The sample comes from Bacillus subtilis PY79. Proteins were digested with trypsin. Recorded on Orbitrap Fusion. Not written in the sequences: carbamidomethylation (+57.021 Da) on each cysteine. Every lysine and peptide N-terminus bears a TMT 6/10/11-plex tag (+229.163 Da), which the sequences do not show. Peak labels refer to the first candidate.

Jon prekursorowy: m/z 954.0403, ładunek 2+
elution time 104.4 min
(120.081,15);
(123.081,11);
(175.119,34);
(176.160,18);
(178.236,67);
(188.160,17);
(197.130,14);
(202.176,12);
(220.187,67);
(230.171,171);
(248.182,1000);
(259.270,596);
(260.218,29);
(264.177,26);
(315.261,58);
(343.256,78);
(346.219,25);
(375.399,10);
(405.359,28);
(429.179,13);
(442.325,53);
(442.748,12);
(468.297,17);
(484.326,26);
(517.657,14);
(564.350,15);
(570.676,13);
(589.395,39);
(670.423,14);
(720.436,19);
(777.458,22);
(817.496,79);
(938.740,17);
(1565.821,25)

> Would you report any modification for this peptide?
Negative.

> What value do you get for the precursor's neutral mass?
Multiplying (m/z − 1.00728) by 2 gives a neutral mass of 1906.066 Da.

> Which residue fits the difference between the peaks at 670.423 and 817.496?
The gap comes to 147.073. The residue that fits is phenylalanine (F), residue mass 147.068.

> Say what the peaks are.
230.171 -> cleaved tag | 817.496 -> y7 | 343.256 -> b1 | 315.261 -> a1 | 442.325 -> b2 | 589.395 -> b3 | 175.119 -> y1 | 484.326 -> y4 | 777.458 -> b5 | 720.436 -> b4 | 120.081 -> F immonium | 670.423 -> y6

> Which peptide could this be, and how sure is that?
- IVFMGTPDFSVPVLR - firm, 99%

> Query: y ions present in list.
y1, y4, y6 and y7.

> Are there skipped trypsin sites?
None.

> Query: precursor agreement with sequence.
The expected m/z is 954.0367, making the error +3.7 ppm.